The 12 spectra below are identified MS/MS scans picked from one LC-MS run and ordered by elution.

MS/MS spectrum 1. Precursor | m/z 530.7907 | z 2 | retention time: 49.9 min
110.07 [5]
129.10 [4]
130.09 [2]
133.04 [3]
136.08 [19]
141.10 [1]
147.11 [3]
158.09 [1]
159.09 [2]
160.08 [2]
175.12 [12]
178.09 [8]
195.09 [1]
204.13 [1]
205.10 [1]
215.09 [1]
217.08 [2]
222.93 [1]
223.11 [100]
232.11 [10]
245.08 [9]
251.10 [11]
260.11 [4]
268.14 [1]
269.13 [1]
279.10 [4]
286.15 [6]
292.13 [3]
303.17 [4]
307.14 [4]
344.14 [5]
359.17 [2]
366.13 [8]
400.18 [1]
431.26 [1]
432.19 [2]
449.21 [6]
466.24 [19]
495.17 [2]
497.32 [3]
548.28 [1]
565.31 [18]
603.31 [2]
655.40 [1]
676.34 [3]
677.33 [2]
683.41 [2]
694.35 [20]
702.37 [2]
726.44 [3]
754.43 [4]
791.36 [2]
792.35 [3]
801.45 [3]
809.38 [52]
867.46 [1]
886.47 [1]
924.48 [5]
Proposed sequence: RAVGIWAC[+57.0215]K
Confidence: 90%
Mods: carbamidomethylation on C8; Elemental formula: C47H77N15O11S; Theoretical neutral mass: 1059.5648 Da; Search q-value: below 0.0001
Assignments: 129.10 y1-H2O | 130.09 y1-NH3 | 133.04 imm C(cam) | 147.11 y1 | 159.09 imm W | 307.14 y2 | 359.17 y6-NH3^2 | 449.21 b8-NH3^2 | 497.32 b5 | 655.40 a6 | 677.33 y5 | 683.41 b6 | 726.44 a7 | 754.43 b7

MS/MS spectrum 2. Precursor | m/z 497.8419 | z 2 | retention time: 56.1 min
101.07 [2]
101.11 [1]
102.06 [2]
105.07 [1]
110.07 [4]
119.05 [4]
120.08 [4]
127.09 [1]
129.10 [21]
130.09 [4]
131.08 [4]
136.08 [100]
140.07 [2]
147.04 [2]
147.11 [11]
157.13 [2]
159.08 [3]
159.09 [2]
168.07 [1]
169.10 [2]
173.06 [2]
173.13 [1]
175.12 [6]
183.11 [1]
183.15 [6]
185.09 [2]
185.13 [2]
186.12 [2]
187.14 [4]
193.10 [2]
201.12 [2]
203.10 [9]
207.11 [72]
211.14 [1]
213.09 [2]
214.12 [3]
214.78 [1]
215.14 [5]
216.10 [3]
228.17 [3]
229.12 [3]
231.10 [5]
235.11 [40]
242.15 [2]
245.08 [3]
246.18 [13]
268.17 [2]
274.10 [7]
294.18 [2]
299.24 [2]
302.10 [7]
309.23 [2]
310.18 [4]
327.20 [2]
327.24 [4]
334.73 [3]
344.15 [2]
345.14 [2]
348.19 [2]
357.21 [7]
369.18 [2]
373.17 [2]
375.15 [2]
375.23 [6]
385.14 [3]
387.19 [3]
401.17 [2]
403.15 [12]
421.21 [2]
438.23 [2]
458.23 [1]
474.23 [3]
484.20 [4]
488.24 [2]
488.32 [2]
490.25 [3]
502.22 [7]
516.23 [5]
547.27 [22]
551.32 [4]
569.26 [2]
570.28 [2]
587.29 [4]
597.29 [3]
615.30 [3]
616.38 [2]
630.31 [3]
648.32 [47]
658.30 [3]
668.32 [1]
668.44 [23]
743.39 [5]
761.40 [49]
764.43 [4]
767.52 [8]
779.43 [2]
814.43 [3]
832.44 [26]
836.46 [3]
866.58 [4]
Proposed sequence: KVVPAVIIR
Confidence: 90%
Mods: none; Elemental formula: C47H87N13O10; Theoretical neutral mass: 993.6699 Da; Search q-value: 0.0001
Assignments: 101.11 a1 | 175.12 y1 | 211.14 b2-NH3 | 228.17 b2 | 299.24 a3 | 309.23 b3-H2O | 327.24 b3 | 334.73 y6^2 | 668.44 y6 | 767.52 y7 | 866.58 y8
Likely co-fragmented peptide: YALTGDEVK/2 at m/z 498.26, with 147.11 y1 | 235.11 b2 | 246.18 y2 | 348.19 b3 | 375.23 y3 | 490.25 y4 | 547.27 y5 | 648.32 y6 | 761.40 y7 | 832.44 y8

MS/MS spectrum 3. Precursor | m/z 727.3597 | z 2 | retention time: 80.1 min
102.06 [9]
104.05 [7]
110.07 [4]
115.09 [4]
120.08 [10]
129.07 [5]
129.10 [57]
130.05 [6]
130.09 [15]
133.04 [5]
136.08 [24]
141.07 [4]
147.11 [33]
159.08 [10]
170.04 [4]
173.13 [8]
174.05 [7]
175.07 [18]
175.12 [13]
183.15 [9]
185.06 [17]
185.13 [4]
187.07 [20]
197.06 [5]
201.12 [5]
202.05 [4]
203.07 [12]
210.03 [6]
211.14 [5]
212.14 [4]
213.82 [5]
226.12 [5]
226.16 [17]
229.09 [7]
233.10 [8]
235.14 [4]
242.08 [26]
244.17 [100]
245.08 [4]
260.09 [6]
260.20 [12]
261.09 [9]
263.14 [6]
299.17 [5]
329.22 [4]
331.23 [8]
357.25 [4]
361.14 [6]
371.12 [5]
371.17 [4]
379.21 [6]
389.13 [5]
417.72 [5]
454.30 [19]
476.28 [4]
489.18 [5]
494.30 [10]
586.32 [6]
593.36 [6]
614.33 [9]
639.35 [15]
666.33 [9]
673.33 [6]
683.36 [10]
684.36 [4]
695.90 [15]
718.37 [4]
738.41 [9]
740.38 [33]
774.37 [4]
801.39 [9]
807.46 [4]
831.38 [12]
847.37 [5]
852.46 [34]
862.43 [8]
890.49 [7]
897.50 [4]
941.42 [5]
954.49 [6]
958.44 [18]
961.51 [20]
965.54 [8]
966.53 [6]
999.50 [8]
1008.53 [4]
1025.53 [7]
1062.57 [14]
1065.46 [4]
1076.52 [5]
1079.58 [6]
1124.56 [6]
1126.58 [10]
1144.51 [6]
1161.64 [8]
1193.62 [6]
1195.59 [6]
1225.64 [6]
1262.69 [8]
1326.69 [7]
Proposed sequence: MENNINVYSTIR
Confidence: 99%
Mods: none; Elemental formula: C61H100N18O21S; Theoretical neutral mass: 1452.7031 Da; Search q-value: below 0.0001
Assignments: 102.06 imm E | 104.05 imm M | 136.08 imm Y | 175.12 y1 | 233.10 a2 | 261.09 b2 | 417.72 y7-H2O^2 | 476.28 y4 | 489.18 b4 | 639.35 y5 | 738.41 y6 | 852.46 y7 | 965.54 y8 | 1062.57 y9-NH3 | 1065.46 b9 | 1079.58 y9 | 1193.62 y10
Likely co-fragmented peptide: KTVTAM[+15.9949]DVVYALK/2 at m/z 727.90, with 147.11 y1 | 260.20 y2 | 329.22 b3 | 331.23 y3 | 494.30 y4 | 593.36 y5 | 807.46 y7 | 862.43 b8 | 954.49 y8 | 1025.53 y9 | 1124.56 b10 | 1126.58 y10 | 1225.64 y11 | 1326.69 y12

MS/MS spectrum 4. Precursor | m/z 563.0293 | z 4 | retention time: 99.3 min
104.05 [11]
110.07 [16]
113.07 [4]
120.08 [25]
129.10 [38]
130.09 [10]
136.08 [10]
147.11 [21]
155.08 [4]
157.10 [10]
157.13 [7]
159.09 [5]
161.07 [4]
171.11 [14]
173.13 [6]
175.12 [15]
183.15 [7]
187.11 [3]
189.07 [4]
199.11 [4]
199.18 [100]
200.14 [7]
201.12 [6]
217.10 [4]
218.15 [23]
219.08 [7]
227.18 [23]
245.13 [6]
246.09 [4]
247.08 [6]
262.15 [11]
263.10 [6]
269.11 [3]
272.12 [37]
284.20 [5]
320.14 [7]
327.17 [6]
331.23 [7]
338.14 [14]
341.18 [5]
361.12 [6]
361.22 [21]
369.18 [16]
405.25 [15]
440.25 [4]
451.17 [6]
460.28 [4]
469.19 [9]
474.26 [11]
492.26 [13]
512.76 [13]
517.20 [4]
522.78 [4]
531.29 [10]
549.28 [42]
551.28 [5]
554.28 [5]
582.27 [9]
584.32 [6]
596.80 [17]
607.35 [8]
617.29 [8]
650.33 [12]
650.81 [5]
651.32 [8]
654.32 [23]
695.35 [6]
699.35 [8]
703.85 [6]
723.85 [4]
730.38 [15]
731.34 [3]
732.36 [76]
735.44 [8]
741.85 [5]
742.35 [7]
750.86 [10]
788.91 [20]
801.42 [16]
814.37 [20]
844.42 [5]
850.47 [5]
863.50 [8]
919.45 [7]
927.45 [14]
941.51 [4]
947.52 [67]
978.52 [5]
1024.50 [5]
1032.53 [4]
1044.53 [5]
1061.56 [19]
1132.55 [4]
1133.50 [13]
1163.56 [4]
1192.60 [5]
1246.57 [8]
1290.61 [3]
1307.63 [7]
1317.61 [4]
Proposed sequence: EAHMILWNHPGVDVTGM[+15.9949]VAR
Confidence: 99%
Mods: oxidation on M17; Elemental formula: C98H153N29O28S2; Theoretical neutral mass: 2248.0881 Da; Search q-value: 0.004
Assignments: 104.05 imm M | 110.07 imm H | 159.09 imm W | 175.12 y1 | 272.12 internal-GVD | 320.14 b3-H2O | 338.14 b3 | 369.18 internal-PGVD | 451.17 b4-H2O | 469.19 b4 | 492.26 y4 | 549.28 y5 | 554.28 a5 | 582.27 b5 | 650.33 y6 | 695.35 b6 | 732.36 y7-NH3 | 741.85 b13-H2O^2 | 742.35 b13-NH3^2 | 750.86 b13^2 | 1132.55 b9

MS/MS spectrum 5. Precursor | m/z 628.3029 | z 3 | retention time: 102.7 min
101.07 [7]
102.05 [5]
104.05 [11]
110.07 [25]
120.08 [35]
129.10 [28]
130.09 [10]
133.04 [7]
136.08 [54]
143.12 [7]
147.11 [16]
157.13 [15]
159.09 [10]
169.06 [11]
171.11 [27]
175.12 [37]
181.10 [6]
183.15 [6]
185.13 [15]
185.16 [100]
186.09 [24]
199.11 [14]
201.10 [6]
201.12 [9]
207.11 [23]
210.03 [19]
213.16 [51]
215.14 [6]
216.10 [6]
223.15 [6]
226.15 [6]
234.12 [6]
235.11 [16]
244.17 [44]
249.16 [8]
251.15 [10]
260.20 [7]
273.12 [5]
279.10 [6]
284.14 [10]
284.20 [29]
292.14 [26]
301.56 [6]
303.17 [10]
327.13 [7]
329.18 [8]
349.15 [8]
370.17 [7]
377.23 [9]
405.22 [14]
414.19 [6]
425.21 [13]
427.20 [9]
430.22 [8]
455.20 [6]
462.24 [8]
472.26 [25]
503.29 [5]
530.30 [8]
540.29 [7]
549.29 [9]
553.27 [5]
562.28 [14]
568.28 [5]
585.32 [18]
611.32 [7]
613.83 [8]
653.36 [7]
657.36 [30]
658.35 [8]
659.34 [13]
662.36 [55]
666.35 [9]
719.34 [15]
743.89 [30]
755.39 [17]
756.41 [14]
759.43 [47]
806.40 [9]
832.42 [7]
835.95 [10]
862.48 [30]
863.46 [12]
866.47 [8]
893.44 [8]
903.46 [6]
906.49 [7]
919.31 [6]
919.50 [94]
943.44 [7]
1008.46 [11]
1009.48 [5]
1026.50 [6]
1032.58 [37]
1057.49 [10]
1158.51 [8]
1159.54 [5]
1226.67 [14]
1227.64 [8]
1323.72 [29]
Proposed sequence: GQIDYLGQDSFENIQR
Confidence: 90%
Mods: none; Elemental formula: C81H123N23O29; Theoretical neutral mass: 1881.8857 Da; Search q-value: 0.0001
Assignments: 101.07 imm Q | 102.05 imm E | 120.08 imm F | 136.08 imm Y | 169.06 b2-NH3 | 175.12 y1 | 186.09 b2 | 303.17 y2 | 414.19 b4 | 530.30 y4 | 659.34 y5 | 806.40 y6 | 893.44 y7 | 1008.46 y8

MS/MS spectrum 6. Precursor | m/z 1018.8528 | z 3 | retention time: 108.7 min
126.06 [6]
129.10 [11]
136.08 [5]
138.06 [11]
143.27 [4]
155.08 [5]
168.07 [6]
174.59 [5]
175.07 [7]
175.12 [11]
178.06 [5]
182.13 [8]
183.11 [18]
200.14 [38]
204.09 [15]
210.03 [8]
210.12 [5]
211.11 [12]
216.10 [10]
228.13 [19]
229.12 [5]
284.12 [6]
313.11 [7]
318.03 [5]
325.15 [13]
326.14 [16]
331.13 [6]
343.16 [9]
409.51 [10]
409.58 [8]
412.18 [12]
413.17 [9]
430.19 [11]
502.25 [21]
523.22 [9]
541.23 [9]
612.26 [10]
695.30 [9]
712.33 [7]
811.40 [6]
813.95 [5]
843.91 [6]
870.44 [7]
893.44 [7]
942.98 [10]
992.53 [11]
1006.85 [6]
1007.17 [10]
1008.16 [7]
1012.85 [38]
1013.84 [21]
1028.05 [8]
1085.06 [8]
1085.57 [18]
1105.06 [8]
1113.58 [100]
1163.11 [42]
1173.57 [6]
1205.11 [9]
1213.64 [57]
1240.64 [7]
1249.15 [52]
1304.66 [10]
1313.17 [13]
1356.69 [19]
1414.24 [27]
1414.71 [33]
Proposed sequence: QVDSQATVGNAVVVQVTGELSNNGQPMRR
Confidence: 90%
Mods: none; Elemental formula: C125H212N42O45S; Theoretical neutral mass: 3053.5312 Da; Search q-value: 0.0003
Assignments: 175.12 y1 | 200.14 a2 | 210.12 b2-H2O | 211.11 b2-NH3 | 216.10 internal-SQ | 228.13 b2 | 313.11 internal-DSQ-H2O | 325.15 b3-H2O | 326.14 b3-NH3 | 331.13 internal-DSQ | 343.16 b3 | 412.18 b4-H2O | 413.17 b4-NH3 | 430.19 b4 | 541.23 b5-NH3 | 612.26 b6-NH3 | 712.33 b7-H2O | 811.40 b8-H2O | 843.91 y15^2 | 942.98 y17^2 | 992.53 y18^2 | 1012.85 p-H2O^3 | 1028.05 y19^2 | 1085.06 y20^2 | 1085.57 y20^2 isotope | 1105.06 y21-NH3^2 | 1113.58 y21^2 | 1163.11 y22^2 | 1205.11 y23-NH3^2 | 1213.64 y23^2 | 1240.64 y24-NH3^2 | 1249.15 y24^2 | 1304.66 y25-NH3^2 | 1313.17 y25^2 | 1356.69 y26^2

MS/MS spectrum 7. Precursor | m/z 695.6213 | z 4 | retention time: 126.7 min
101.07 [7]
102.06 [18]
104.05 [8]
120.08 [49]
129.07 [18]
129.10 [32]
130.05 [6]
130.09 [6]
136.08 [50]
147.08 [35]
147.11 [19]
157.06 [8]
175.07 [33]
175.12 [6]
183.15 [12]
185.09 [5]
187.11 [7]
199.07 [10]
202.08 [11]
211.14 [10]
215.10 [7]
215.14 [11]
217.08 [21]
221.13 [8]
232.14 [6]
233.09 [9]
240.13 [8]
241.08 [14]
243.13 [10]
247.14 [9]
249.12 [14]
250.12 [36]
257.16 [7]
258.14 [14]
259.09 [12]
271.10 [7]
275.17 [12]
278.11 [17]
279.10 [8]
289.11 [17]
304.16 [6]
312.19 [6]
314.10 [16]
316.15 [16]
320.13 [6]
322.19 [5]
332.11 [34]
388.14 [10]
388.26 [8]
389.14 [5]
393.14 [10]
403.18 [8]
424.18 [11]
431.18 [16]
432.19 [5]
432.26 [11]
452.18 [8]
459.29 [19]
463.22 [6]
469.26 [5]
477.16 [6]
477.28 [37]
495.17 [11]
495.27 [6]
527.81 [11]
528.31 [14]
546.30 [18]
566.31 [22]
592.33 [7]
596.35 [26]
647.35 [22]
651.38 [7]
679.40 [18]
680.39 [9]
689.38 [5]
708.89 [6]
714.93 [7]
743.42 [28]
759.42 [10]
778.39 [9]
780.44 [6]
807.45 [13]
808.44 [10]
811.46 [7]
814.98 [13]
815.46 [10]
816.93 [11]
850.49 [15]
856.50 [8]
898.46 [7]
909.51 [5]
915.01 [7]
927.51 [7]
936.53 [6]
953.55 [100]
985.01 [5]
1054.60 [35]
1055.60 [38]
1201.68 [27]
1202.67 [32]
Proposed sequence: LEEKPLTPSLLNLKDFYMTNSIGR
Confidence: 90%
Mods: none; Elemental formula: C125H203N31O38S; Theoretical neutral mass: 2778.4626 Da; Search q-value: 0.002
Assignments: 102.06 imm E | 104.05 imm M | 120.08 imm F | 136.08 imm Y | 175.12 y1 | 215.14 a2 | 232.14 y2 | 243.13 b2 | 432.26 y4 | 546.30 y5 | 647.35 y6 | 778.39 y7 | 811.46 b7 | 985.01 y17^2
Likely co-fragmented peptide: SSNYDTDVFTPLFHAIQK/3 at m/z 695.01, with 147.11 y1 | 175.07 b2 | 275.17 y2 | 289.11 b3 | 388.26 y3 | 452.18 b4 | 459.29 y4 | 596.35 y5 | 743.42 y6 | 856.50 y7 | 953.55 y8 | 1054.60 y9 | 1201.68 y10

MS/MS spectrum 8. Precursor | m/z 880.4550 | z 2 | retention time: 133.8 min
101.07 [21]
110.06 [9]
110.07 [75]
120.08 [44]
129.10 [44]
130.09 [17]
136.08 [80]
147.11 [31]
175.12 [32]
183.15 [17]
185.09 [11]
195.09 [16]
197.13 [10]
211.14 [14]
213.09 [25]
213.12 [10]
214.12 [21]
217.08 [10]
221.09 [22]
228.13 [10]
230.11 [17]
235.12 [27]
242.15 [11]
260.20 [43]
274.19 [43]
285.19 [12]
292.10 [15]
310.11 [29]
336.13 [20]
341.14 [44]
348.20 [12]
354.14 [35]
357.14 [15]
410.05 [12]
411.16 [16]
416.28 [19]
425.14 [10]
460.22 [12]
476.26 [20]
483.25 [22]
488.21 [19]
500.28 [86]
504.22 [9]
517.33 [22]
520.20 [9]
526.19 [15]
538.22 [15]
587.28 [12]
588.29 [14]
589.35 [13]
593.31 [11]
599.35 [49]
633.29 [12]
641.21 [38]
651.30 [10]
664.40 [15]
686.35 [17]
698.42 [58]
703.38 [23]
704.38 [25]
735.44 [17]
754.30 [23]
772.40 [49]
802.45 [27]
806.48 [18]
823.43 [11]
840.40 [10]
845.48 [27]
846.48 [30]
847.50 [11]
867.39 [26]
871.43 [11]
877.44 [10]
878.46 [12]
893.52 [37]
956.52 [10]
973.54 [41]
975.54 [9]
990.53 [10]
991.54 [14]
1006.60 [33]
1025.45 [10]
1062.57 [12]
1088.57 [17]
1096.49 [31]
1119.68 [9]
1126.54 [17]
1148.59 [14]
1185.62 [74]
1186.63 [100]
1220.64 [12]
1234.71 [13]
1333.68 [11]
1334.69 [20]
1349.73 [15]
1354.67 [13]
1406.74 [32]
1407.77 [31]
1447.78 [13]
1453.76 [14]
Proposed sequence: DTHGDDLLSAAFTGVLK
Confidence: 90%
Mods: none; Elemental formula: C77H122N20O27; Theoretical neutral mass: 1758.8788 Da; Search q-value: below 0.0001
Assignments: 110.07 imm H | 120.08 imm F | 129.10 y1-H2O | 130.09 y1-NH3 | 147.11 y1 | 217.08 b2 | 230.11 internal-SAA | 260.20 y2 | 310.11 internal-HGD | 336.13 b3-H2O | 354.14 b3 | 411.16 b4 | 416.28 y4 | 425.14 internal-HGDD | 504.22 b10-H2O^2 | 517.33 y5 | 526.19 b5 | 641.21 b6 | 664.40 y6 | 735.44 y7 | 754.30 b7 | 772.40 y15^2 | 806.48 y8 | 867.39 b8 | 871.43 p-H2O^2 | 893.52 y9 | 1006.60 y10 | 1025.45 b10 | 1096.49 b11 | 1119.68 y11 | 1234.71 y12 | 1349.73 y13 | 1406.74 y14
Likely co-fragmented peptide: YGSETIPHLQINVPDQFVVPEVR/3 at m/z 879.79, with 175.12 y1 | 221.09 b2 | 274.19 y2 | 500.28 y4 | 599.35 y5 | 651.30 b6 | 698.42 y6 | 845.48 y7 | 973.54 y8 | 1088.57 y9 | 1126.54 b10 | 1185.62 y10

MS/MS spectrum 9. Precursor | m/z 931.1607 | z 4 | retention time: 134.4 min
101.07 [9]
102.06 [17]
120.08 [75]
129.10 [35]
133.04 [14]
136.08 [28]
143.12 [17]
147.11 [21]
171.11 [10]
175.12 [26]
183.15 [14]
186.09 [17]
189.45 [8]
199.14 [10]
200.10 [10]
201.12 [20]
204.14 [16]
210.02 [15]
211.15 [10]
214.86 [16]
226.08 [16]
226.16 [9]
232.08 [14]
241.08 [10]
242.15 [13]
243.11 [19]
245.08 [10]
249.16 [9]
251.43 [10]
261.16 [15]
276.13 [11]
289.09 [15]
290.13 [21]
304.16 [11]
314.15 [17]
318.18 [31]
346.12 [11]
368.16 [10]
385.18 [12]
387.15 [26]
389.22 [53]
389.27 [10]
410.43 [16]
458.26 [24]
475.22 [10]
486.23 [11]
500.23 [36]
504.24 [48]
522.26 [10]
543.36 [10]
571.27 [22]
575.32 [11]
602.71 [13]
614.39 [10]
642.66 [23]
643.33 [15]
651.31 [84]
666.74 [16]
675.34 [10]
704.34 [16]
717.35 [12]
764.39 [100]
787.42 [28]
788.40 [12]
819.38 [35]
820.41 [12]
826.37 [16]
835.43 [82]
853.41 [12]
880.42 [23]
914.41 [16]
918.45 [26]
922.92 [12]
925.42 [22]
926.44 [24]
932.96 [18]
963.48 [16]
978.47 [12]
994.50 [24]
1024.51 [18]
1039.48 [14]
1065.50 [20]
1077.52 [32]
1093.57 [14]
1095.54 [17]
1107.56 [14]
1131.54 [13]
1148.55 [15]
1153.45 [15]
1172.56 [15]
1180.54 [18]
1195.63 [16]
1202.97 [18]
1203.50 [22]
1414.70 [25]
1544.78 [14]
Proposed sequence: GAC[+57.0215]GC[+57.0215]GPSNNDNQFPWNHSGFVVAANQALFDAGGGK
Confidence: 90%
Mods: carbamidomethylation on C3 and carbamidomethylation on C5; Elemental formula: C159H229N49O52S2; Theoretical neutral mass: 3720.6223 Da; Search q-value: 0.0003
Assignments: 101.07 a2 | 120.08 imm F | 129.10 y1-H2O | 133.04 imm C(cam) | 147.11 y1 | 186.09 internal-AGG | 204.14 y2 | 242.15 internal-VAA | 243.11 internal-AGGG | 261.16 y3 | 289.09 b3 | 304.16 internal-GFV | 314.15 internal-ANQ | 318.18 y4 | 346.12 b4 | 385.18 internal-AANQ | 389.22 y5 | 486.23 y6-H2O | 504.24 y6 | 651.31 y7 | 764.39 y8 | 835.43 y9 | 963.48 y10 | 1077.52 y11 | 1131.54 y12-NH3 | 1148.55 y12

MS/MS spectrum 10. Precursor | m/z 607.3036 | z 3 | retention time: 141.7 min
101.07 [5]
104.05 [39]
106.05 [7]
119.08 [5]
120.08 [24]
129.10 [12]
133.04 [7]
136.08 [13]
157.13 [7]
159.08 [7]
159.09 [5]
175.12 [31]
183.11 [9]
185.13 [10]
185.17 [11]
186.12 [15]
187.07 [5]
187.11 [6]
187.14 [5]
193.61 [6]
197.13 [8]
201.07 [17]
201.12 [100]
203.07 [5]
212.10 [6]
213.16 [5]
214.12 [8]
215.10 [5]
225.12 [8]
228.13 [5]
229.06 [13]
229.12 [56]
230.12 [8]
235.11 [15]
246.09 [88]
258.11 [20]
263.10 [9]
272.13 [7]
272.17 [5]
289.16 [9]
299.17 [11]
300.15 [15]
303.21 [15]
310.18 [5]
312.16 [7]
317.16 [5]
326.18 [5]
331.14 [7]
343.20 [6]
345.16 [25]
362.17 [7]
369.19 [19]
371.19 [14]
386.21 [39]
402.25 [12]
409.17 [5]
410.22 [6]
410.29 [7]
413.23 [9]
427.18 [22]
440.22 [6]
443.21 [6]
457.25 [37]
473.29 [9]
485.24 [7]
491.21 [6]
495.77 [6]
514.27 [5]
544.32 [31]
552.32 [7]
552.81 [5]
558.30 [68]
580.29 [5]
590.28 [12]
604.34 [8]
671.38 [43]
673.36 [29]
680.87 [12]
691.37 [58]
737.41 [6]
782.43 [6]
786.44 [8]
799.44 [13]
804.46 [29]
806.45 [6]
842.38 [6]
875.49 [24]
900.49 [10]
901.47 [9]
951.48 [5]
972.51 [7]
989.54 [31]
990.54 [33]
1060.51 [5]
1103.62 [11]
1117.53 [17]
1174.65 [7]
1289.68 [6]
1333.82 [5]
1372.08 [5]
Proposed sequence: DLVDFLGC[+57.0215]TQLTAPNR
Confidence: 99%
Mods: carbamidomethylation on C8; Elemental formula: C78H126N22O26S; Theoretical neutral mass: 1818.8934 Da; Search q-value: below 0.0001
Assignments: 101.07 imm Q | 120.08 imm F | 133.04 imm C(cam) | 175.12 y1 | 193.61 y3^2 | 201.12 a2 | 229.12 b2 | 272.13 y2-NH3 | 289.16 y2 | 310.18 b3-H2O | 331.14 internal-LGC[+57.0215] | 343.20 internal-TQL | 362.17 internal-VDF | 369.19 y3-NH3 | 386.21 y3 | 440.22 y4-NH3 | 443.21 b4 | 457.25 y4 | 558.30 y5 | 590.28 b5 | 671.38 y6 | 799.44 y7 | 900.49 y8 | 1060.51 y9 | 1117.53 y10
Likely co-fragmented peptide: MNVLADALNAISTAEKR/3 at m/z 606.33, with 246.09 b2 | 303.21 y2 | 345.16 b3 | 691.37 y6 | 804.46 y7 | 875.49 y8 | 989.54 y9

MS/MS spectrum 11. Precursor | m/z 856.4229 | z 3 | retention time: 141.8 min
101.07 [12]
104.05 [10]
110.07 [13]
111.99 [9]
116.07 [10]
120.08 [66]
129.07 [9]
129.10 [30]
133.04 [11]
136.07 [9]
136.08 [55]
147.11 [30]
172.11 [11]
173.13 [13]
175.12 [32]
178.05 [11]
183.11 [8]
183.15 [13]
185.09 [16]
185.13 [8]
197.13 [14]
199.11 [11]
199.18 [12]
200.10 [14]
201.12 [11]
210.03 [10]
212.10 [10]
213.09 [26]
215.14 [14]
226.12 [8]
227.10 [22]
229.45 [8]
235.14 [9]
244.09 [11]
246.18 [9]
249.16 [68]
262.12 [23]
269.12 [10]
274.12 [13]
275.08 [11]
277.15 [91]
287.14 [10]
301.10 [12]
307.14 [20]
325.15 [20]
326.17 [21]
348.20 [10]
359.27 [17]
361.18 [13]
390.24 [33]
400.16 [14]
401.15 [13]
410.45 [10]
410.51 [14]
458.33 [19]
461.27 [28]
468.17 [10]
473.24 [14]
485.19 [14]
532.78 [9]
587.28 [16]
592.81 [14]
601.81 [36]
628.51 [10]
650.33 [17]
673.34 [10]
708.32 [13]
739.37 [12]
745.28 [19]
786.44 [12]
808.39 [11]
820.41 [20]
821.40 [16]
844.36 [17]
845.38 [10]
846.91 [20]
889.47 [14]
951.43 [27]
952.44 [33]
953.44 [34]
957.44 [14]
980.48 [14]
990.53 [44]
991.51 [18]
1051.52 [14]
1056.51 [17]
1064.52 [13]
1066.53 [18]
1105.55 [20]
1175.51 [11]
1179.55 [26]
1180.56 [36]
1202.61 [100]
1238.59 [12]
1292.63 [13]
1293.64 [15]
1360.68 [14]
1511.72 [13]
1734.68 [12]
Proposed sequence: YLIAPEVFNC[+57.0215]SAPDTGNMEVLVK
Confidence: 99%
Mods: carbamidomethylation on C10; Elemental formula: C114H179N27O36S2; Theoretical neutral mass: 2566.2447 Da; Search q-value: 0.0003
Assignments: 104.05 imm M | 120.08 imm F | 129.10 y1-H2O | 133.04 imm C(cam) | 136.08 imm Y | 147.11 y1 | 246.18 y2 | 249.16 a2 | 277.15 b2 | 326.17 internal-PEV | 359.27 y3 | 361.18 internal-VFN | 390.24 b3 | 458.33 y4 | 461.27 b4 | 473.24 internal-MEVL | 587.28 internal-PEVFN | 592.81 y11-H2O^2 | 601.81 y11^2 | 786.44 b7 | 889.47 y8 | 990.53 y9 | 1105.55 y10 | 1202.61 y11 | 1360.68 y13

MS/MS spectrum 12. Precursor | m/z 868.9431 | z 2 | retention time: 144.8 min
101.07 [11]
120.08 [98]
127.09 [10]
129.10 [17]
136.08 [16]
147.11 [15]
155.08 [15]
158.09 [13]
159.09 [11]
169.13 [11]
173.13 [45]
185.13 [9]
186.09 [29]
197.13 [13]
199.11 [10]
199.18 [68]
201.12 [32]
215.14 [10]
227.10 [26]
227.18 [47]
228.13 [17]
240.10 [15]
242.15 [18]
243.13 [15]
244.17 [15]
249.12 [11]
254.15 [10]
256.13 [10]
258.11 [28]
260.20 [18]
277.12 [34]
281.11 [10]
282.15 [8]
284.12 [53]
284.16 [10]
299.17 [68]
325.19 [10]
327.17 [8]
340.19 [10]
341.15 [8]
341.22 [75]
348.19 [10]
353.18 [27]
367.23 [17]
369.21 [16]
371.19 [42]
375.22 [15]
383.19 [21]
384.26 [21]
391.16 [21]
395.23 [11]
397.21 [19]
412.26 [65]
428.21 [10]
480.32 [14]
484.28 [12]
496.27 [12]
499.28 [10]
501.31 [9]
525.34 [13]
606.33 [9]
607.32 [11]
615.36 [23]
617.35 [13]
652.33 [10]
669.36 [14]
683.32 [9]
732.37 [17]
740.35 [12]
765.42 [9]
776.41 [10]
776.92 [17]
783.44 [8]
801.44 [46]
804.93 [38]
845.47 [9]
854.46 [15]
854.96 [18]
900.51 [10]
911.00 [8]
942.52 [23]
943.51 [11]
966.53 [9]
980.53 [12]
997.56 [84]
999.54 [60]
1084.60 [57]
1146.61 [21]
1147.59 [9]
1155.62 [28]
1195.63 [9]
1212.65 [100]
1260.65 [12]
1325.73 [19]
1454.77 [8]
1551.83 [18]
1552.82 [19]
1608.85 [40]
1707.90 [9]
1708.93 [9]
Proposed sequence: SIFENFGPIDEIDIK
Confidence: 99%
Mods: none; Elemental formula: C80H121N17O26; Theoretical neutral mass: 1735.8669 Da; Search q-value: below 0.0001
Assignments: 120.08 imm F | 129.10 y1-H2O | 147.11 y1 | 173.13 a2 | 201.12 b2 | 260.20 y2 | 348.19 b3 | 375.22 y3 | 617.35 y5 | 732.37 y6 | 845.47 y7 | 942.52 y8 | 999.54 y9 | 1146.61 y10 | 1260.65 y11
Likely co-fragmented peptide: LLNAIEQLVGPEIGASPVWNTRPK/3 at m/z 868.15, with 227.18 b2 | 244.17 y2 | 341.22 b3 | 412.26 b4 | 501.31 y4 | 525.34 b5 | 801.44 y6 | 900.51 y7 | 997.56 y8 | 1084.60 y9 | 1212.65 y11 | 1325.73 y12 | 1551.83 y14 | 1608.85 y15

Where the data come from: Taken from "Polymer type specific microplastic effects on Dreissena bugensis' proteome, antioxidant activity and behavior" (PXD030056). Species sampled: Dreissena rostriformis bugensis. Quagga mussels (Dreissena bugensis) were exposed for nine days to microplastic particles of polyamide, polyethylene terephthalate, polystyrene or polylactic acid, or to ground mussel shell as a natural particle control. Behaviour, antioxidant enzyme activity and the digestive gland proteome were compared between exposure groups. Sample conditions: material: digestive gland. Protease for the digest: trypsin. Spectrometer: Q Exactive HF-X.